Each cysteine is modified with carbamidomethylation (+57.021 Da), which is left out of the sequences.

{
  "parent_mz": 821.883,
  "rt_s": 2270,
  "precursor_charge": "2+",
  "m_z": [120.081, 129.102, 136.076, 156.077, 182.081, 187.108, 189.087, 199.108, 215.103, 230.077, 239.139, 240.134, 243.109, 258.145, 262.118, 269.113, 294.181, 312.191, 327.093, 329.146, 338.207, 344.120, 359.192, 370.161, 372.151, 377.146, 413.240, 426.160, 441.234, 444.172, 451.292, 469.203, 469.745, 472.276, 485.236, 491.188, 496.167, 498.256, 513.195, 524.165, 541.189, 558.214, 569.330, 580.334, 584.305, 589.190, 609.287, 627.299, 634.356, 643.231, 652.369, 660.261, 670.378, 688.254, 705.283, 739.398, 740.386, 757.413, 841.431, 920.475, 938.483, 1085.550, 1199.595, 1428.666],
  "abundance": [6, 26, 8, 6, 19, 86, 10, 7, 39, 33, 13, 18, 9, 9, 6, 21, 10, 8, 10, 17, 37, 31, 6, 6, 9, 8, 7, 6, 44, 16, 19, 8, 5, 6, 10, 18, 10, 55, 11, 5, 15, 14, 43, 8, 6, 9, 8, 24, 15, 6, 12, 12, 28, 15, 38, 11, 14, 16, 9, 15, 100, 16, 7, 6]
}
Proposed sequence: DVNDNFPTLEKTSY
Confidence in the match: very strong, 99%
Elemental formula: C72H107N17O27
Share of listed intensity explained: 76%
Neutral mass: 1641.751 Da
Assigned peaks:
m/z 182.08: y1
m/z 269.11: y2
m/z 370.16: y3
m/z 498.26: y4
m/z 627.30: y5
m/z 740.39: y6
m/z 841.43: y7
m/z 938.48: y8
m/z 469.75: y8^2
m/z 1085.55: y9
m/z 1199.60: y10
m/z 1428.67: y12
m/z 215.10: b2
m/z 329.15: b3
m/z 444.17: b4
m/z 558.21: b5
m/z 705.28: b6
m/z 609.29: y5-H2O
m/z 920.48: y8-H2O
m/z 426.16: b4-H2O
m/z 541.19: b5-NH3
m/z 688.25: b6-NH3
m/z 187.11: a2
m/z 189.09: internal TS
m/z 199.11: internal PT
m/z 230.08: internal ND
m/z 240.13: internal EK-H2O
m/z 258.15: internal EK
m/z 262.12: internal NF
m/z 294.18: internal PTL-H2O
m/z 312.19: internal PTL
m/z 344.12: internal NDN
m/z 359.19: internal EKT
m/z 377.15: internal DNF
m/z 441.23: internal PTLE
m/z 472.28: internal TLEK
m/z 491.19: internal NDNF
m/z 569.33: internal PTLEK
m/z 670.38: internal PTLEKT
m/z 120.08: imm F
m/z 136.08: imm Y

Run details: The sample: run type: standard. Spectra were acquired by HCD fragmentation. No biological sample was used; the peptides were synthesised.